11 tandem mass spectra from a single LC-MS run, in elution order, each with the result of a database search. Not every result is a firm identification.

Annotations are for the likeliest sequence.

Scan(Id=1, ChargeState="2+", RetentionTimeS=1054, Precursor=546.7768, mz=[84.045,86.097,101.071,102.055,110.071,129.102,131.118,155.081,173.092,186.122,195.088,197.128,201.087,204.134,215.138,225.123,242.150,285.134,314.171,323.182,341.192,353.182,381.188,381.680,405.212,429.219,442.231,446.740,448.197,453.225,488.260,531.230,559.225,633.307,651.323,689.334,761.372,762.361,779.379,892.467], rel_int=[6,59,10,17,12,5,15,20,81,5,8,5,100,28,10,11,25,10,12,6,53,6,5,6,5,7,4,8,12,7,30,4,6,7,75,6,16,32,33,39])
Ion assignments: none
Candidate sequences: none found

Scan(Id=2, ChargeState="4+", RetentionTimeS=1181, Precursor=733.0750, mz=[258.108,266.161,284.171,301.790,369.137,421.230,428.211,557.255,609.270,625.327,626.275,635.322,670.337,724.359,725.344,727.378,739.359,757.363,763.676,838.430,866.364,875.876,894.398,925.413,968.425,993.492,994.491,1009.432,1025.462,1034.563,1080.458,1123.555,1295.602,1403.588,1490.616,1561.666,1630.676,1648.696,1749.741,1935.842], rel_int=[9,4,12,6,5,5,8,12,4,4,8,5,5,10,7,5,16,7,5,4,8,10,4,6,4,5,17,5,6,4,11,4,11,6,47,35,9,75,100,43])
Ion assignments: none
Candidate sequences: unassigned

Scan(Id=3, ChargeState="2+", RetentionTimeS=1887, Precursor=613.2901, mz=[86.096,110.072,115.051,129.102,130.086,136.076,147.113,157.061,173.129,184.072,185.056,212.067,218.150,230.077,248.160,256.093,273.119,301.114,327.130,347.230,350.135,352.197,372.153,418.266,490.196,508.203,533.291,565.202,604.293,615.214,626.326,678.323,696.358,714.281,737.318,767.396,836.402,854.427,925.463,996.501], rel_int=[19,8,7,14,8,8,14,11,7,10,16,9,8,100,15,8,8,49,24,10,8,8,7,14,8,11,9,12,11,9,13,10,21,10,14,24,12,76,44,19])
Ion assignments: none
Candidate sequences: no peptide assigned

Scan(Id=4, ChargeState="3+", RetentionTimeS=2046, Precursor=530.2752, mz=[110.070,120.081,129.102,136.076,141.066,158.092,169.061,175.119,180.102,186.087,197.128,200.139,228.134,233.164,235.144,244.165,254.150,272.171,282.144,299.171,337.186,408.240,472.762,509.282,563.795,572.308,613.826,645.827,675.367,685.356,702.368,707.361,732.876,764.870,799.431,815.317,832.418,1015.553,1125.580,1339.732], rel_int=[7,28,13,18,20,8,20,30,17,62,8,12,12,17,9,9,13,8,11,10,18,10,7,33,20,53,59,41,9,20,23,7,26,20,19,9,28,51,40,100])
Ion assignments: none
Candidate sequences: not identified

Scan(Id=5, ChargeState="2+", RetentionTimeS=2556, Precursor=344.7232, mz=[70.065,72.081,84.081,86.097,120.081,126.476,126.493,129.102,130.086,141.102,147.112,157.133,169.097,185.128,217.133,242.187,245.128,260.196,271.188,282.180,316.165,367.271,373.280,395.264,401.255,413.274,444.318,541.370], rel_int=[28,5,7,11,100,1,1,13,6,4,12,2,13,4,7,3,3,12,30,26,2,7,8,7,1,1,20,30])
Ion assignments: none
Candidate sequences: no peptide assigned

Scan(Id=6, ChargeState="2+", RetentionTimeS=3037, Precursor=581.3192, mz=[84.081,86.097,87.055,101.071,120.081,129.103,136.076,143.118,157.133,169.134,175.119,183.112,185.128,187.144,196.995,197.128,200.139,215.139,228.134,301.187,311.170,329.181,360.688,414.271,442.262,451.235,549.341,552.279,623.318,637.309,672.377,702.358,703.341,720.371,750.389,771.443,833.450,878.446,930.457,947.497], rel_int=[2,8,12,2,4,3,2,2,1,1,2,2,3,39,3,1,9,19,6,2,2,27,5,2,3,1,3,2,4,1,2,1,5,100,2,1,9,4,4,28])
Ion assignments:
ion	m/z
imm. L/I	86.097
a1+	101.071
int AL-CO	157.133
y1+	175.119
int AL	185.128
int TI-CO	187.144
int TI-H2O	197.128
a2+	200.139
int TI	215.139
b2+	228.134
a3+	301.187
b3-H2O+	311.170
b3+	329.181
y6++	360.688
a4+	414.271
b4+	442.262
b6+	702.358
y6-NH3+	703.341
y6+	720.371
y7+	833.450
Candidate sequences:
  QVTIMEALTR (moderate)

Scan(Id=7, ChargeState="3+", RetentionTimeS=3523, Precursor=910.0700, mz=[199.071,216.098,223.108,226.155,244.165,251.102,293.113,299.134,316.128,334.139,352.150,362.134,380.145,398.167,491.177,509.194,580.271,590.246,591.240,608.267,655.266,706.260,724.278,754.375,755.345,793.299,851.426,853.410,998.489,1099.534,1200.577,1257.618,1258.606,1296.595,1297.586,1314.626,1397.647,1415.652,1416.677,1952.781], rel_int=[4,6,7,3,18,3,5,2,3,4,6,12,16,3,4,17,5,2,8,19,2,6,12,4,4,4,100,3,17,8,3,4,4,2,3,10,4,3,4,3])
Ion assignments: none
Candidate sequences: no peptide assigned

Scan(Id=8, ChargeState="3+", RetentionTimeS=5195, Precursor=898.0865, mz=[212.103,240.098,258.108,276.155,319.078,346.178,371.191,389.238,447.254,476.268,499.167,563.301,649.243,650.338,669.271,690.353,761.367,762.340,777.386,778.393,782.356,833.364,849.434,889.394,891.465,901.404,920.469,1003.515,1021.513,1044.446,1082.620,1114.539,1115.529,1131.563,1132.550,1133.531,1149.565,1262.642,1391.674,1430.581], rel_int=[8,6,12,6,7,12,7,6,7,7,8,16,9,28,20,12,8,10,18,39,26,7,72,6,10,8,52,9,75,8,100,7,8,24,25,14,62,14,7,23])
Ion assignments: none
Candidate sequences: no peptide assigned

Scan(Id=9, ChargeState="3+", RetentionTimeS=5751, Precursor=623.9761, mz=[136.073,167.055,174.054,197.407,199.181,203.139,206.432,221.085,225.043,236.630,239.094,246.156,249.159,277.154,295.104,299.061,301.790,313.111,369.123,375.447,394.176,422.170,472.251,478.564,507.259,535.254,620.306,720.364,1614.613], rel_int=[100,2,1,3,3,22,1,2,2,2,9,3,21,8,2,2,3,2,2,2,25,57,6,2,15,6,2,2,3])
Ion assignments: none
Candidate sequences: no reliable match

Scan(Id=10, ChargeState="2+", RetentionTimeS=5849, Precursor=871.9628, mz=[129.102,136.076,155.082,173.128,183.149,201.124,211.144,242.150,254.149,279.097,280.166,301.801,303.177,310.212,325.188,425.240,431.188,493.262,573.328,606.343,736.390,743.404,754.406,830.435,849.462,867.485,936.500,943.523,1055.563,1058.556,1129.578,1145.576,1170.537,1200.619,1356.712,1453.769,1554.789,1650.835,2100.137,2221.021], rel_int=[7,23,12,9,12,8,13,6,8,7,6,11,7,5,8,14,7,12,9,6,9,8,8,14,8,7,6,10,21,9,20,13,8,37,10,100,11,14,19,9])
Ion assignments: none
Candidate sequences: unknown

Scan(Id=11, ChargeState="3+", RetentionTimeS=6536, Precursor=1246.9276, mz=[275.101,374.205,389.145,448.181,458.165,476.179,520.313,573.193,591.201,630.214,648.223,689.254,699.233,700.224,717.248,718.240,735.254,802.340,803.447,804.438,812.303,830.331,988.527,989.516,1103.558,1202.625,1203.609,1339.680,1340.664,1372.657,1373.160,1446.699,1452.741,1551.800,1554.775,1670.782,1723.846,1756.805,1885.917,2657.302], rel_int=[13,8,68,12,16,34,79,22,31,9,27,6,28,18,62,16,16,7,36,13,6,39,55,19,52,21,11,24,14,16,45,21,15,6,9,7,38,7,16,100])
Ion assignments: none
Candidate sequences: no reliable match

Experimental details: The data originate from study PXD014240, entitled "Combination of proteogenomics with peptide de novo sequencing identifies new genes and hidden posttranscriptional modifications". Taxonomy: Sordaria macrospora. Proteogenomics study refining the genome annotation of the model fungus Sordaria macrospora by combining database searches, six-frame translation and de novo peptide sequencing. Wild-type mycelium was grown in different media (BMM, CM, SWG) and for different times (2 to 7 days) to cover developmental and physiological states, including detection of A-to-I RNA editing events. Sample details: strain: R19027 (wild type); genotype: wild type; genome: PRJNA391581; material: mycelium; time: 7 days; medium: BMM liquid medium; method: trypsin digestion, pH 8. Peptides were produced with trypsin as the protease.